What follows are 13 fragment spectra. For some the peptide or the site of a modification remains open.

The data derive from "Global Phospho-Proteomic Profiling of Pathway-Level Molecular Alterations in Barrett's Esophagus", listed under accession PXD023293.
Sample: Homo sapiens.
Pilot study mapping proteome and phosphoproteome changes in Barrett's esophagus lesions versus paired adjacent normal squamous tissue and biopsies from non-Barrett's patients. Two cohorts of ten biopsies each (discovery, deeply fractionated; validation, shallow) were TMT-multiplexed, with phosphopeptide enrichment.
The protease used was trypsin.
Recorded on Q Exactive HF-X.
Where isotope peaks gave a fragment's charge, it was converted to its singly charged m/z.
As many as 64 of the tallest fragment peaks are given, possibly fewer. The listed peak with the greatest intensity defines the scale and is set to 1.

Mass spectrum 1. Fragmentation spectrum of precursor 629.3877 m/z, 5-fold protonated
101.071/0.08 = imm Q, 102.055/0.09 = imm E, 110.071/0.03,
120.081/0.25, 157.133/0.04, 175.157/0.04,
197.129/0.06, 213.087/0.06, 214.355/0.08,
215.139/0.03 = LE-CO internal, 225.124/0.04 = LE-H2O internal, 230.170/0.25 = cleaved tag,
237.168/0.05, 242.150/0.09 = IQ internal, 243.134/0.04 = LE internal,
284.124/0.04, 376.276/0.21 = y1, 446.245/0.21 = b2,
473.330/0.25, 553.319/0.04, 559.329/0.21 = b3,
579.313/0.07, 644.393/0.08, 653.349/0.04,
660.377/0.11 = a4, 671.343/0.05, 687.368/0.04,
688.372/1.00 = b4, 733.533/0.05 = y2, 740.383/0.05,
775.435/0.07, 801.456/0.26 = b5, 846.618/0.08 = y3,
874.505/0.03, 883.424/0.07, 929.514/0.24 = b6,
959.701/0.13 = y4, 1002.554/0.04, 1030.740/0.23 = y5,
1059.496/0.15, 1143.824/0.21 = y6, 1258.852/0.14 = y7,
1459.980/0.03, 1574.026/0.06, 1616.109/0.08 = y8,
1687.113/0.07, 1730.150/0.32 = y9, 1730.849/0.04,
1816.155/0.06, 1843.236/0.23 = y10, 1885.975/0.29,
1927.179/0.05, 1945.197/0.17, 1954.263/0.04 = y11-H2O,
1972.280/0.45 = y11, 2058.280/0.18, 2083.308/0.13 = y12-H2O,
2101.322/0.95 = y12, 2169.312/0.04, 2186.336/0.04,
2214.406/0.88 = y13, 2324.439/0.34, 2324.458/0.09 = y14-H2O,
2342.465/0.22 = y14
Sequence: [+229.1629]-TDLEIQIEELNK[+229.1629]DLALLK[+229.1629]K[+229.1629] (prob. 99%)
Modifications: a TMT 6/10/11-plex tag on the N-terminus, a TMT 6/10/11-plex tag on K12, a TMT 6/10/11-plex tag on K18 and a TMT 6/10/11-plex tag on K19
Molecular formula: C131[13C]16H252N28[15N]4O41
Calculated monoisotopic mass: 3141.9036 Da
From protein: Keratin, type I cytoskeletal 20 (KRT20, P35900)
Residues: 188-206

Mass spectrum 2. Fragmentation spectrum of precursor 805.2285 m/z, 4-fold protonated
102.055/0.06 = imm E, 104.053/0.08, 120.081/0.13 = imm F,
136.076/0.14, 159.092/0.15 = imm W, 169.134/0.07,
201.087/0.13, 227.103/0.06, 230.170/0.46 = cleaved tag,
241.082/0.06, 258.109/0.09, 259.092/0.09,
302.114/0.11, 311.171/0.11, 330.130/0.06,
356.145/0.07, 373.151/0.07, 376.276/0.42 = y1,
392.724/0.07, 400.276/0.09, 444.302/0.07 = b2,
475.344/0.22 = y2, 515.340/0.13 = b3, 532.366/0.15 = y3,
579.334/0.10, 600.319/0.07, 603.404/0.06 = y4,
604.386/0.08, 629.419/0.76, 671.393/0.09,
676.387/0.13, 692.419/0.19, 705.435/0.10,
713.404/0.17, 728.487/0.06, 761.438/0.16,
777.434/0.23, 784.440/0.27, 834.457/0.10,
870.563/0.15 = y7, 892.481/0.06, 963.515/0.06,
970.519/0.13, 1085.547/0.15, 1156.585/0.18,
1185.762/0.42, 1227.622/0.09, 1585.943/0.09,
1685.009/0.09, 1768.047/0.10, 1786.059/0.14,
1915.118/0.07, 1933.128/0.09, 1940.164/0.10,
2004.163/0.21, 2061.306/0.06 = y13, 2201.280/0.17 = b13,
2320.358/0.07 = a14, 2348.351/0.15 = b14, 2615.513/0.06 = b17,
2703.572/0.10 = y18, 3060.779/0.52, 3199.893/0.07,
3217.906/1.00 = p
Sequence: [+229.1629]-TLAPTWEELSK[+229.1629]K[+229.1629]EFPGLAGVK[+229.1629] (prob. 90%)
Modifications: a TMT 6/10/11-plex tag on the N-terminus, a TMT 6/10/11-plex tag on K11, a TMT 6/10/11-plex tag on K12 and a TMT 6/10/11-plex tag on K21
Molecular formula: C139[13C]16H249N29[15N]4O39
Calculated monoisotopic mass: 3216.8934 Da
From protein: Thioredoxin domain-containing protein 5 (TXNDC5, Q8NBS9)
Residues: 355-375

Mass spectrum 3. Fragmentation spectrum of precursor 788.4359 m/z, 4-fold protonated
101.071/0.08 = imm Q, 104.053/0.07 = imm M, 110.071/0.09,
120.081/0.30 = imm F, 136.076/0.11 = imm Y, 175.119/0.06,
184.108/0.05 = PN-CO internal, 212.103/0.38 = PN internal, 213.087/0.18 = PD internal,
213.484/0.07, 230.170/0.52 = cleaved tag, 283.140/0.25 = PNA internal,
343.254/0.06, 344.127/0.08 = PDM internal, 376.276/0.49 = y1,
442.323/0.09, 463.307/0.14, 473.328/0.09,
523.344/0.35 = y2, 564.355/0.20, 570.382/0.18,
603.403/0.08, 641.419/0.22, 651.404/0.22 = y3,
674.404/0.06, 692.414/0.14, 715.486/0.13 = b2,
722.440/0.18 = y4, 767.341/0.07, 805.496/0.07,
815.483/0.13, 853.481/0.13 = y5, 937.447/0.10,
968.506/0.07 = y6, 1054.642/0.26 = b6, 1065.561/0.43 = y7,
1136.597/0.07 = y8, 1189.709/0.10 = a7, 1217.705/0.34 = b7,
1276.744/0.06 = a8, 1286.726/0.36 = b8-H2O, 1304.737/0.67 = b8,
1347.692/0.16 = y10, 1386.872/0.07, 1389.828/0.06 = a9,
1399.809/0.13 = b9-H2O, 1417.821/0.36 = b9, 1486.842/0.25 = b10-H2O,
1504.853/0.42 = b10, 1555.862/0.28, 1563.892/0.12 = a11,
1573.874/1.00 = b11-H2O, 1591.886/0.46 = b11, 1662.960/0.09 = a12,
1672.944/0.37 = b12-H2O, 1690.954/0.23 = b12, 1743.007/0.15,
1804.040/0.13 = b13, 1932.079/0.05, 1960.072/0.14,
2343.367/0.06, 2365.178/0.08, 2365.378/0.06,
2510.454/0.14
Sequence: [+229.1629]-K[+229.1629]QPAGNYSLSSVLPNAPDMAQFK[+229.1629] (prob. 99%)
Modifications: a TMT 6/10/11-plex tag on the N-terminus, a TMT 6/10/11-plex tag on K1 and a TMT 6/10/11-plex tag on K23
Molecular formula: C133[13C]12H231N32[15N]3O40S
Calculated monoisotopic mass: 3149.7152 Da
From protein: ADP-ribosylation factor GTPase-activating protein 3 (ARFGAP3, Q9NP61)
Residues: 467-489

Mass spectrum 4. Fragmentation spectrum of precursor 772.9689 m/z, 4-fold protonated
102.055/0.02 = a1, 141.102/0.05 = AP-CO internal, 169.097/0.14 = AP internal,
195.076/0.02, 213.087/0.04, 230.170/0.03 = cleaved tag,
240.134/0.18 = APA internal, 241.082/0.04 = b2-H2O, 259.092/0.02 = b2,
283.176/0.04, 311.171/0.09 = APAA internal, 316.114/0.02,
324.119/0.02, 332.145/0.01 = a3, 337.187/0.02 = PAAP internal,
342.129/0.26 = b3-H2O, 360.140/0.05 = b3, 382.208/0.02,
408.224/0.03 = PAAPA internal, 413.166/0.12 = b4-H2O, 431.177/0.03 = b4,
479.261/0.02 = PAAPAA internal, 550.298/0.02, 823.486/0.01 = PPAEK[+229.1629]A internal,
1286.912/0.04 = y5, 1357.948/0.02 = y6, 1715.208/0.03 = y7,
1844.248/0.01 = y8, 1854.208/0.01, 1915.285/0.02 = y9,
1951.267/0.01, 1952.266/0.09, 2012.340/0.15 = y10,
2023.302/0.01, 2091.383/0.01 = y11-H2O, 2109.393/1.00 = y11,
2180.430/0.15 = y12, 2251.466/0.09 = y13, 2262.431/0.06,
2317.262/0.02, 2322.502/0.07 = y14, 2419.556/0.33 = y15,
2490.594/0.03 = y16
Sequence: [+42.0106]-SETAPAAPAAAPPAEK[+229.1629]APVK[+229.1629]K[+229.1629]K[+229.1629] (prob. 99%)
Modifications: acetylation on the N-terminus, a TMT 6/10/11-plex tag on K16, a TMT 6/10/11-plex tag on K20, a TMT 6/10/11-plex tag on K21 and a TMT 6/10/11-plex tag on K22
Molecular formula: C129[13C]16H242N30[15N]4O38
Calculated monoisotopic mass: 3087.8467 Da
From protein: Histone H1.2 (H1-2, P16403)
Residues: 2-23

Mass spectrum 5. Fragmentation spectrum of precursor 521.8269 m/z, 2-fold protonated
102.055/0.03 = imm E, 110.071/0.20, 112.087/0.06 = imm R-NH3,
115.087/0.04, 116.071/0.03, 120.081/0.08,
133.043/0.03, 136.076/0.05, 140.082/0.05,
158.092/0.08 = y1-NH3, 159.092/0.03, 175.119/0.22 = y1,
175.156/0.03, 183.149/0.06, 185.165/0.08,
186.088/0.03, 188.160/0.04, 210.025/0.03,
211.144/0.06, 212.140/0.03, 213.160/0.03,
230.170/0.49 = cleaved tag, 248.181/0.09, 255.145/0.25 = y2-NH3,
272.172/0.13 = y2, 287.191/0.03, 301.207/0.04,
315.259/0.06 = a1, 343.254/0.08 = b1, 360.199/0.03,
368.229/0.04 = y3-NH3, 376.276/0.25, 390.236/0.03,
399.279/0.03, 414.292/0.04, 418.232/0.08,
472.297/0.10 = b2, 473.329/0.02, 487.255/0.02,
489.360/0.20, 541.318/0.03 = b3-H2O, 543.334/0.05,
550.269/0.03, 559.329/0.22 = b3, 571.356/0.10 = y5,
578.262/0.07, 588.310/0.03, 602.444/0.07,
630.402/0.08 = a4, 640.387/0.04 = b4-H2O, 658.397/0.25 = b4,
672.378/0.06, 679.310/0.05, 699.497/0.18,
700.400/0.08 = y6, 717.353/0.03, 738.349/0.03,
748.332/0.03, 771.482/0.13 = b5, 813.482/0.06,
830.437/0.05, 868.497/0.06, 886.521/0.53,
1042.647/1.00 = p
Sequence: [+229.1629]-LESVLPR (prob. 98%)
Modifications: a TMT 6/10/11-plex tag on the N-terminus
Molecular formula: C44[13C]4H84N11[15N]O13
Calculated monoisotopic mass: 1041.6385 Da
From protein: Synaptotagmin-like protein 2 (SYTL2, Q9HCH5)
Residues: 453-459

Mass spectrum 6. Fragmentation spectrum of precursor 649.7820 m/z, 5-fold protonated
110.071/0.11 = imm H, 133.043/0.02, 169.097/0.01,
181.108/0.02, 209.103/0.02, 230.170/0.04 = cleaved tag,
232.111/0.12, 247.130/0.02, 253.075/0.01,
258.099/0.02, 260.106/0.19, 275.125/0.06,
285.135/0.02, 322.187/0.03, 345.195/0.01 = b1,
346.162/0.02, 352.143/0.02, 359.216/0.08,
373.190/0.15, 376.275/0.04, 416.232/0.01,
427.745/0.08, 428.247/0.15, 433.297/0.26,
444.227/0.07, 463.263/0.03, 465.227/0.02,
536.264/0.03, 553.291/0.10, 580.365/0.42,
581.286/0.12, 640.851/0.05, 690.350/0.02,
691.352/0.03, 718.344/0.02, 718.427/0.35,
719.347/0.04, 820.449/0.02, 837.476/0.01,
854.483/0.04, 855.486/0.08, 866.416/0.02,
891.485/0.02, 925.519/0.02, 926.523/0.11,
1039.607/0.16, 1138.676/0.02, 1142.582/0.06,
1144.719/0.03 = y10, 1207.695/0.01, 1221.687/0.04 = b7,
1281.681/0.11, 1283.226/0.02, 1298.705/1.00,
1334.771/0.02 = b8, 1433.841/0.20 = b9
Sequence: [+229.1629]-DYGALK[+229.1629]DIVINANPASPPLSLLVLHR (prob. 60%)

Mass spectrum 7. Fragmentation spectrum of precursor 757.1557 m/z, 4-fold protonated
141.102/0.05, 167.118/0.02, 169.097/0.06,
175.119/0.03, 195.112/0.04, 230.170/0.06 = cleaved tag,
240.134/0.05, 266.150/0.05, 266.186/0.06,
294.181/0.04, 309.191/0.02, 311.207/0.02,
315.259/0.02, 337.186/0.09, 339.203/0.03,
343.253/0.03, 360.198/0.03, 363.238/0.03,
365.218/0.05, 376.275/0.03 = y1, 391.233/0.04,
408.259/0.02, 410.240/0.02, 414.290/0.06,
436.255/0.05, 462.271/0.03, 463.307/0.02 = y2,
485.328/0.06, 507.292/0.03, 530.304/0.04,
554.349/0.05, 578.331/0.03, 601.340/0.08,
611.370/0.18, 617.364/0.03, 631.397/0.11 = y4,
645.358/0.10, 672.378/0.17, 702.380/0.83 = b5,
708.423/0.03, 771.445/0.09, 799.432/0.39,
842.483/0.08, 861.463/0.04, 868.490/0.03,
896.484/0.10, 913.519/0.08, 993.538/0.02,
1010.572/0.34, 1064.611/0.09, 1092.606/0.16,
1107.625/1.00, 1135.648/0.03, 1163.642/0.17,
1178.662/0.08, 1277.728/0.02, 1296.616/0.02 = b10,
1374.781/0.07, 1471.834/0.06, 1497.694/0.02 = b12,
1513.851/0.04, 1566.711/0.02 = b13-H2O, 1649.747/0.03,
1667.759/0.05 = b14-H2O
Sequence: [+229.1629]-NGPGFHNDIDSNSTIQEILIPASK[+229.1629] (prob. 90%)
Modifications: a TMT 6/10/11-plex tag on the N-terminus and a TMT 6/10/11-plex tag on K24
Molecular formula: C127[13C]8H215N33[15N]2O43
Calculated monoisotopic mass: 3024.5922 Da
From protein: Far upstream element-binding protein 3 (FUBP3, Q96I24)
Residues: 150-173

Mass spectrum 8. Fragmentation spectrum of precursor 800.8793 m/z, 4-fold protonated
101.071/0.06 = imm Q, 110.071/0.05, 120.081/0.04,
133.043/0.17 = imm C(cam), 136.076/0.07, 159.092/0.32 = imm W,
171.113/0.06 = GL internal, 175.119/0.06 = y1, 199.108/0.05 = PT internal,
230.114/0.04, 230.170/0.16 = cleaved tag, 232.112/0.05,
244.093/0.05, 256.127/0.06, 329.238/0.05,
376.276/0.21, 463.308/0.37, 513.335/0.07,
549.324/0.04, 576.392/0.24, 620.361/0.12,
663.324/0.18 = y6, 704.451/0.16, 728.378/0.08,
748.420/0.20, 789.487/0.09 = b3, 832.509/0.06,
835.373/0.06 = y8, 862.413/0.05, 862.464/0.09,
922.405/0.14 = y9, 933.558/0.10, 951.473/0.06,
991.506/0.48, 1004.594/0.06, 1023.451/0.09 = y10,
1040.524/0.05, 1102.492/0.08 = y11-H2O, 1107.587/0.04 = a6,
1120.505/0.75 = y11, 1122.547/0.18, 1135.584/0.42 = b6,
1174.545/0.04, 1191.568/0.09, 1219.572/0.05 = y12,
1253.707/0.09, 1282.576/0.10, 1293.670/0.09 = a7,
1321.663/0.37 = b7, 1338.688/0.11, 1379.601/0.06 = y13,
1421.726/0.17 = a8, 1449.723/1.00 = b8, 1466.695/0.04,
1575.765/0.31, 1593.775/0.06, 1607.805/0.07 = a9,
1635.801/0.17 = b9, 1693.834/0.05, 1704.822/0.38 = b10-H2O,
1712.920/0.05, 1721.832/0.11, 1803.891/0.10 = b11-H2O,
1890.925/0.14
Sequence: [+229.1629]-K[+229.1629]SDC[+57.0215]GEWQWSVC[+57.0215]VPTSGDC[+57.0215]GLGTR (prob. 99%)
Modifications: a TMT 6/10/11-plex tag on the N-terminus, a TMT 6/10/11-plex tag on K1, carbamidomethylation on C4, carbamidomethylation on C12 and carbamidomethylation on C19
Molecular formula: C129[13C]8H212N36[15N]2O44S3
Calculated monoisotopic mass: 3199.4891 Da
From protein: Pleiotrophin (PTN, P21246)
Residues: 44-67

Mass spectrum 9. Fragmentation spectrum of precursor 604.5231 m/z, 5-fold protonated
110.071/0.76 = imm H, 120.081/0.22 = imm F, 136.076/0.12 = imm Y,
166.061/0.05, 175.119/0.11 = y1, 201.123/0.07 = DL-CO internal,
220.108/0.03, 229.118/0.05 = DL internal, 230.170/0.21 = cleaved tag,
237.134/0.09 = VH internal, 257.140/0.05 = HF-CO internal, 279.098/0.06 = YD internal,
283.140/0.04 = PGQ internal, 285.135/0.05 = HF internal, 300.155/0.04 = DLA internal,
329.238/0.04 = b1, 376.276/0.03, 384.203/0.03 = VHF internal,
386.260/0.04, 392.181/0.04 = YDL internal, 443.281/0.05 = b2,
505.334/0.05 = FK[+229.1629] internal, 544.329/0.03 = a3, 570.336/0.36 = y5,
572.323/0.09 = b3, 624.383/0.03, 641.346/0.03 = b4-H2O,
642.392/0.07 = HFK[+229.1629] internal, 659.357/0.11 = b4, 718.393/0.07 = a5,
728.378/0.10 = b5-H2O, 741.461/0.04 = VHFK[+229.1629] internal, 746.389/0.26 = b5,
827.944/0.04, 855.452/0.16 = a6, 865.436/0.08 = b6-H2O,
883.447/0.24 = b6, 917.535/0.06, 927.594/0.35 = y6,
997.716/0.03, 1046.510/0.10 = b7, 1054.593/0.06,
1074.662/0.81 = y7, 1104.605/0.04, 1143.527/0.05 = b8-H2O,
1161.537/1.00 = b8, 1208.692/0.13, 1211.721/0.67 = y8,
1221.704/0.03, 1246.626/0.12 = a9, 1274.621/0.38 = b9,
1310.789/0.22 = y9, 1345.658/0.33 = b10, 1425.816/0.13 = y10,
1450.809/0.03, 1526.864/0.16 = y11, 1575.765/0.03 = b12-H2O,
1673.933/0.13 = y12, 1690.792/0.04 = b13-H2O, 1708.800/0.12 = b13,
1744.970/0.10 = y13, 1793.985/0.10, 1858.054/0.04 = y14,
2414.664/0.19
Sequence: [+229.1629]-VNESSHYDLAFTDVHFK[+229.1629]PGQIR (prob. 99%)
Modifications: a TMT 6/10/11-plex tag on the N-terminus and a TMT 6/10/11-plex tag on K17
Molecular formula: C131[13C]8H210N34[15N]2O39
Calculated monoisotopic mass: 3017.5765 Da
From protein: Tripeptidyl-peptidase 2 (TPP2, P29144)
Residues: 639-660

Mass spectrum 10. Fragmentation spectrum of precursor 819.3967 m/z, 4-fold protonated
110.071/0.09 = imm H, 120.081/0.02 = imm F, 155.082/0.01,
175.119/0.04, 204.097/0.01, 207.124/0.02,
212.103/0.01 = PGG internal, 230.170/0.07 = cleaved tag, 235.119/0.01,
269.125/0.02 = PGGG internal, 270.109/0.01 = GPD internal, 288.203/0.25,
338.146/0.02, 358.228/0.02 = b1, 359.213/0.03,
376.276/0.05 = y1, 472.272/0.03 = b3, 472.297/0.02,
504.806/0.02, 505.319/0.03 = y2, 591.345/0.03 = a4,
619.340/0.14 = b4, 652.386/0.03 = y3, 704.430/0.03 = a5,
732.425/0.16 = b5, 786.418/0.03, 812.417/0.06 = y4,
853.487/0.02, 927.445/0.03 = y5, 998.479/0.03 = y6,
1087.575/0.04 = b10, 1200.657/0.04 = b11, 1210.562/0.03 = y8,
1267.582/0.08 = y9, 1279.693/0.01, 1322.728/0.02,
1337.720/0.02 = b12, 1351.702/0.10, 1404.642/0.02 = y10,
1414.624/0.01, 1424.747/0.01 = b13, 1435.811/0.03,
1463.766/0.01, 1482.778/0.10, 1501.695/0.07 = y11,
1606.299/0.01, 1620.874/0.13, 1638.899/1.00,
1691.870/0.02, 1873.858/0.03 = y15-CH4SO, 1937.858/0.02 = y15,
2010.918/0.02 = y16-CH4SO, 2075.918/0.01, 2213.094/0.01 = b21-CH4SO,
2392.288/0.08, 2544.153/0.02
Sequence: [+229.1629]-QGGFLPGGGSLHSTM[+15.9949]TPHGPDADC[+57.0215]FEK[+229.1629] (prob. 99%)
Modifications: a TMT 6/10/11-plex tag on the N-terminus, oxidation on M15, carbamidomethylation on C24 and a TMT 6/10/11-plex tag on K27
Molecular formula: C136[13C]8H218N36[15N]2O45S2
Calculated monoisotopic mass: 3273.5589 Da
From protein: Homogentisate 1,2-dioxygenase (HGD, Q93099)
Residues: 354-380

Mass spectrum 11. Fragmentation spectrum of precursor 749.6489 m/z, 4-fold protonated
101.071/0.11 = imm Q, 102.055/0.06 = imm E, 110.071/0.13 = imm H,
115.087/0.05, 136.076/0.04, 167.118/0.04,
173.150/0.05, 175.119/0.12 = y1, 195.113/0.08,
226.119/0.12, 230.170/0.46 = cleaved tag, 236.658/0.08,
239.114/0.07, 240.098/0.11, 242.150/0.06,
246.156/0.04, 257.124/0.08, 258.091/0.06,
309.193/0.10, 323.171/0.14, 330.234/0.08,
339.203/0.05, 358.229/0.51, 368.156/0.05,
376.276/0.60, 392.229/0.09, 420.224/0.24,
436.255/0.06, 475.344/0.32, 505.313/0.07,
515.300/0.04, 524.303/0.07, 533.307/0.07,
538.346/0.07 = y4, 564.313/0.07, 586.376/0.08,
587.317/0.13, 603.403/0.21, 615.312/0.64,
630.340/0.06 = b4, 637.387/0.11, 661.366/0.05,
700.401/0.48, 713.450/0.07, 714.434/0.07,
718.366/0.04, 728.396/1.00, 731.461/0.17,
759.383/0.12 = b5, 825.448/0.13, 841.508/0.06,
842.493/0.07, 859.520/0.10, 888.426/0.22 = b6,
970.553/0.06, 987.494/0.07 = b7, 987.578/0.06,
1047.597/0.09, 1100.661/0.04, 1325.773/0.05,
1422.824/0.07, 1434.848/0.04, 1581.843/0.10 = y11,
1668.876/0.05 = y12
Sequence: [+229.1629]-AQSNEEVVQLSPDEETK[+229.1629]DLIHR (prob. 90%)
Modifications: a TMT 6/10/11-plex tag on the N-terminus and a TMT 6/10/11-plex tag on K17
Molecular formula: C122[13C]8H213N33[15N]2O45
Calculated monoisotopic mass: 2994.5664 Da
From protein: 2-5A-dependent ribonuclease (RNASEL, Q05823)
Residues: 544-565

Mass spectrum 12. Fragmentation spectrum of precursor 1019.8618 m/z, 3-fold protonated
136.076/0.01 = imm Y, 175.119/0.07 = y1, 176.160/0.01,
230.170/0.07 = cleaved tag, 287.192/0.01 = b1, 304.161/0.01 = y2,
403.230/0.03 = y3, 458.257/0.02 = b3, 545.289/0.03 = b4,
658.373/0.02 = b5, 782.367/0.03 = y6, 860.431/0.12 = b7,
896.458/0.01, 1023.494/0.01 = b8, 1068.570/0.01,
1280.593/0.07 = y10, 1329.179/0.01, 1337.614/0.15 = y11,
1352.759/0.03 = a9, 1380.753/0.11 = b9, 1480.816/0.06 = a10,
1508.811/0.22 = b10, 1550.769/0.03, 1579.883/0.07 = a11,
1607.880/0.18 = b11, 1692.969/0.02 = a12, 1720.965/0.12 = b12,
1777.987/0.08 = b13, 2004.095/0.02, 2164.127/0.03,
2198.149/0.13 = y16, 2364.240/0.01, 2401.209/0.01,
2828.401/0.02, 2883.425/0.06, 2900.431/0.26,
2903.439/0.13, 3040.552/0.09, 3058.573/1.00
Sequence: [+229.1629]-GGNSLSDYK[+229.1629]QVLGPQC[+57.0215]LSYEVER (prob. 99%)
Modifications: a TMT 6/10/11-plex tag on the N-terminus, a TMT 6/10/11-plex tag on K9 and carbamidomethylation on C16
Molecular formula: C127[13C]8H215N33[15N]2O43S
Calculated monoisotopic mass: 3056.5643 Da
From protein: Protein-arginine deiminase type-1 (PADI1, Q9ULC6)
Residues: 218-240

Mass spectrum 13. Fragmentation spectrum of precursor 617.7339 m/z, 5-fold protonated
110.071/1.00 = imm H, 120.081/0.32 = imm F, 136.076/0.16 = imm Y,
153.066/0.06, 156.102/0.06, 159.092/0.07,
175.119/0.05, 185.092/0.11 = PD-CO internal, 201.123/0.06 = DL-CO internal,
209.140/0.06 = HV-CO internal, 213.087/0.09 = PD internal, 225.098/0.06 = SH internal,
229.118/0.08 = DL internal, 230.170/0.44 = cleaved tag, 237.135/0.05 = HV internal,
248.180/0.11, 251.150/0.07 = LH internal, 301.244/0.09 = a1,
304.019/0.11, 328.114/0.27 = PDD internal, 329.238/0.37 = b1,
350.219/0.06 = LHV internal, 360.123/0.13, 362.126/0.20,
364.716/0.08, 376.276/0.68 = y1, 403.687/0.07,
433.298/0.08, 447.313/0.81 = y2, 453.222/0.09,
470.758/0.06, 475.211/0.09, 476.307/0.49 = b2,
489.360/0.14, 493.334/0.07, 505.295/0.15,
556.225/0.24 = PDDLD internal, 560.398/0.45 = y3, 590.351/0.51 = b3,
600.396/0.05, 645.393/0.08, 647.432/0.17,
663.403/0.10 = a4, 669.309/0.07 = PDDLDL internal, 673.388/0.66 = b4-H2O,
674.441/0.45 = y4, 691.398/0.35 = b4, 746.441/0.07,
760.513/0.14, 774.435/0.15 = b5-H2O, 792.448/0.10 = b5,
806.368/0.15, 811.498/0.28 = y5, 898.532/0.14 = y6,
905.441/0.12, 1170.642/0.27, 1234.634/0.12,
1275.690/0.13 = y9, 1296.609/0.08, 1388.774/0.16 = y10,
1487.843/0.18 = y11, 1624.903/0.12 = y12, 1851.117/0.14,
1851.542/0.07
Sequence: [+229.1629]-VFNTTPDDLDLHVIYDVSHNIAK[+229.1629] (prob. 99%)
Modifications: a TMT 6/10/11-plex tag on the N-terminus and a TMT 6/10/11-plex tag on K23
Molecular formula: C134[13C]8H220N32[15N]2O42
Calculated monoisotopic mass: 3083.6333 Da
From protein: RNA-splicing ligase RtcB homolog (RTCB, Q9Y3I0)
Residues: 335-357